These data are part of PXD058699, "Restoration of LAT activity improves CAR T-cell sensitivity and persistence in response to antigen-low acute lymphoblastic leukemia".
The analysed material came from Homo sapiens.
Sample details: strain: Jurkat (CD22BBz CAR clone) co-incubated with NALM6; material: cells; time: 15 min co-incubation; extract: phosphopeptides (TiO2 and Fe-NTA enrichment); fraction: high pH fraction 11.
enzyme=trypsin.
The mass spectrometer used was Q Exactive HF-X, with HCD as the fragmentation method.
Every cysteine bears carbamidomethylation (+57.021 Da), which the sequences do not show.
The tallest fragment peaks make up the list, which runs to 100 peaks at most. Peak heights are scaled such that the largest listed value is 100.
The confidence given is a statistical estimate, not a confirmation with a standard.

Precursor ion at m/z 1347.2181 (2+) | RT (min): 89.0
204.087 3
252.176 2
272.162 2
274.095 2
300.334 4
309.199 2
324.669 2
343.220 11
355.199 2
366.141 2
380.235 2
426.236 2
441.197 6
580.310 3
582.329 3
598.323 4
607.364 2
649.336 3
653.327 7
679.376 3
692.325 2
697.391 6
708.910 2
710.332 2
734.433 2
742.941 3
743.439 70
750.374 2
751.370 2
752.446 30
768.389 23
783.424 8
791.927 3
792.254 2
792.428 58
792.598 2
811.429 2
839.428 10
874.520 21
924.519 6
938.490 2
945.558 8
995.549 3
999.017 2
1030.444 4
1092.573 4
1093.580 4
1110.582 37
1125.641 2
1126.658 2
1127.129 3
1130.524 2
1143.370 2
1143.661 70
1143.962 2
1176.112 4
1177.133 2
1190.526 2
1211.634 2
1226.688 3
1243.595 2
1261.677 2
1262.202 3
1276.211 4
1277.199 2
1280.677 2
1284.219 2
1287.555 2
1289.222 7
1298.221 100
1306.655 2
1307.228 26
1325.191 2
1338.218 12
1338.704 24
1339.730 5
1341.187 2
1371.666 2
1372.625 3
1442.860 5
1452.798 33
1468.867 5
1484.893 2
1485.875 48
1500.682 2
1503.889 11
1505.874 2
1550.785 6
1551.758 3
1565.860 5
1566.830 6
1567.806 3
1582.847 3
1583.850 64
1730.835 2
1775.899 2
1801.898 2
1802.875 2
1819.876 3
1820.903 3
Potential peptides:
- TAVAPSAVNLADPR(+6)T(ph)PTAPAVNLAGAR(+6) [99%]
Modified residues: a heavy SILAC label on R14, phosphorylation on T15 and a heavy SILAC label on R27 | Chemical formula: C100[13C]12H190N35O39P | Error: +4.3 ppm | Share of listed intensity explained: 73% | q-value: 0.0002 | Taxon: Homo sapiens | Precursor neutral mass: 2692.422 Da | Order not fixed by the main ion series: T1-V3, P5-A7, P13-T15, P16-T17, P19-V21, N22-L23, A26-R27
Annotated peaks: 252.176 y2, 272.162 b3, 309.199 y3, 355.199 internal-VAPS, 380.235 y4, 441.197 internal-PR(+6)T(ph), 580.310 b7-H2O, 582.329 internal-PSAVNL, 598.323 b7, 607.364 y6, 679.376 b8-H2O, 697.391 b8, 710.332 internal-PR(+6)T(ph)PTA, 743.439 y15-H3PO4^2, 783.424 y15-H2O^2, 792.428 y15^2, 811.429 b9, 874.520 y9, 924.519 b10, 945.558 y10, 995.549 b11, 999.017 y19^2, 1092.573 b12-H2O, 1093.580 b12-H2O iso1, 1110.582 b12, 1125.641 y12-H2O, 1127.129 y23-H3PO4^2, 1143.661 y12, 1176.112 y23^2, 1211.634 y24^2, 1226.688 y13-H3PO4, 1298.221 p-H3PO4^2, 1306.655 y13-H2O, 1338.218 p-H2O^2, 1338.704 p-NH3^2, 1452.798 b15-H3PO4, 1485.875 y15-H3PO4, 1550.785 b15, 1565.860 y15-H2O, 1566.830 y15-NH3, 1583.850 y15, 1730.835 b17-H2O, 1801.898 b18-H2O, 1802.875 b18-NH3